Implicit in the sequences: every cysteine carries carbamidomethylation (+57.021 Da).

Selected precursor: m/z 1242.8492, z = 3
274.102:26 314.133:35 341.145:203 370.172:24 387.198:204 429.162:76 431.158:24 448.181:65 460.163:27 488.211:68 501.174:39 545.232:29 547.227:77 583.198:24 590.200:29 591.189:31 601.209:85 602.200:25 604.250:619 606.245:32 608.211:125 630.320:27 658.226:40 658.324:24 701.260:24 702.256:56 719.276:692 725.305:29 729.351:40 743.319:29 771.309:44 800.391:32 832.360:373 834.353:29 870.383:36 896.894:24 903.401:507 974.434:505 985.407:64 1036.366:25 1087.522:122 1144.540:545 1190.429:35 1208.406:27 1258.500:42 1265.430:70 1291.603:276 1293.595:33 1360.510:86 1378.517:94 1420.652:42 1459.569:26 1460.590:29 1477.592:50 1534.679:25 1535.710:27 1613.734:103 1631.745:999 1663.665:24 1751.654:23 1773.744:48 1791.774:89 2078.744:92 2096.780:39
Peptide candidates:
#1 QFNGCPDTDGDGIVDASDACPNEFGLAALN[Deamidated]GCPDR - 90%
Modified residues: deamidation on N30; Chemical formula: C152H228N44O60S3; Precursor error: -1.3 ppm; Protein's organism: Flavobacterium johnsoniae; Observed mass: 3725.526 Da; Order not fixed by the main ion series: Q1-A19, P33-R35
Identified fragments:
387.198  y3
547.227  y4
604.250  y5
719.276  y6
832.360  y7
903.401  y8
974.434  y9
1087.522  y10
1144.540  y11
1291.603  y12
1420.652  y13
1534.679  y14
1631.745  y15
1791.774  y16
370.172  y3-17
701.260  y6-18
702.256  y6-17
1613.734  y15-18
590.200  b5-17
1360.510  b13-17
1459.569  b14-17
274.102  internal TDG
314.133  internal PDT
341.145  internal PNE
429.162  internal PDTD
448.181  internal NEFG
488.211  internal PNEF
501.174  internal CPNE
545.232  internal PNEFG
601.209  internal PDTDGD

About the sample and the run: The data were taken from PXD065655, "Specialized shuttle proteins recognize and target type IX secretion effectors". Sample species: Flavobacterium johnsoniae. Experimental condition: strain: CJ1827 (streptomycin-resistant derivative of ATCC 17061); material: cell lysate; medium: Casitone Yeast Extract (CYE); extract: anti-GFP co-immunoprecipitation after DSSO cross-linking. Protease for the digest: trypsin. Recorded on Q Exactive Plus. Multiply charged fragments may be listed at their singly charged m/z, since the data were charge-deconvoluted.